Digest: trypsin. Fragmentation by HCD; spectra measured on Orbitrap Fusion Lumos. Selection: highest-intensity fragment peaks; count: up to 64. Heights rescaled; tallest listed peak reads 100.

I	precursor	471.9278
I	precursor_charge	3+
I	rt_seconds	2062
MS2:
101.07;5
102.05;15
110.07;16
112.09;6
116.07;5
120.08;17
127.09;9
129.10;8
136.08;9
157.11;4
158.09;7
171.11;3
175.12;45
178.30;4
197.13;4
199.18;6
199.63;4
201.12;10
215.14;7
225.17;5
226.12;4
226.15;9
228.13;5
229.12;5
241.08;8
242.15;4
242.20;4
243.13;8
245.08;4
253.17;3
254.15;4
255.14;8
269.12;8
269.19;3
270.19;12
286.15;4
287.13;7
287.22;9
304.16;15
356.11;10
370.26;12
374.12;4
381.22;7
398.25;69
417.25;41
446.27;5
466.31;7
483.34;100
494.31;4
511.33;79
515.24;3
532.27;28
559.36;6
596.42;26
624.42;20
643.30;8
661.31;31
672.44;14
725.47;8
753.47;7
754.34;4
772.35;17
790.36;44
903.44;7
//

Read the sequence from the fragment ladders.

For the precursor at m/z 471.9278 in charge state 3+, the neutral mass is 1412.762 Da.

y ions: C-terminus first, starting mass water plus a proton (19.018):
y1 175.12: +156.10 = R
y2 304.16: +129.04 = E
y3 417.25: +113.09 = L/I
y4 532.27: +115.02 = D
y5 661.31: +129.04 = E
y6 790.36: +129.05 = E
y7 903.44: +113.08 = L/I
Spacing between the final y ion and MH+: 510.33 = a gap, not read here

b ions, from the N-terminus, starting at a proton (1.007):
b2 270.19: +269.18 = a gap that may be L/I + R (this step gives no order)
b3 398.25: +128.06 = Q
b4 511.33: +113.08 = L/I
b5 624.42: +113.09 = L/I

So far the sequence reads [269.18 Da]QLLEEDLER, with masses in place of the unread parts. I and L are not distinguished.

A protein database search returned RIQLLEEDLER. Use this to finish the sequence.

269.18 = RI (calculated 269.185)
Peptide mass: 1412.762 Da (calculated).

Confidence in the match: high
Identified fragments: immonium Q 101.07 | immonium E 102.05 | immonium R-NH3 112.09 | b2-NH3^2+ 127.09 | y1-H2O 157.11 | y1-NH3 158.09 | y1 175.12 | b3^2+ 199.63 | DL-CO internal 201.12 | LE-CO internal 215.14 | DL internal 229.12 | IQ internal 242.15 | a2 242.20 | LE internal 243.13 | ED internal 245.08 | b2-NH3 253.17 | b2 270.19 | y2-H2O 286.15 | y2-NH3 287.13 | y2 304.16 | EED-H2O internal 356.11 | a3 370.26 | EED internal 374.12 | b3-NH3 381.22 | b3 398.25 | y3 417.25 | a4 483.34 | b4-NH3 494.31 | b4 511.33 | y4-NH3 515.24 | y4 532.27 | a5 596.42 | b5 624.42 | y5-H2O 643.30 | y5 661.31 | y6-H2O 772.35 | y6 790.36 | y7 903.44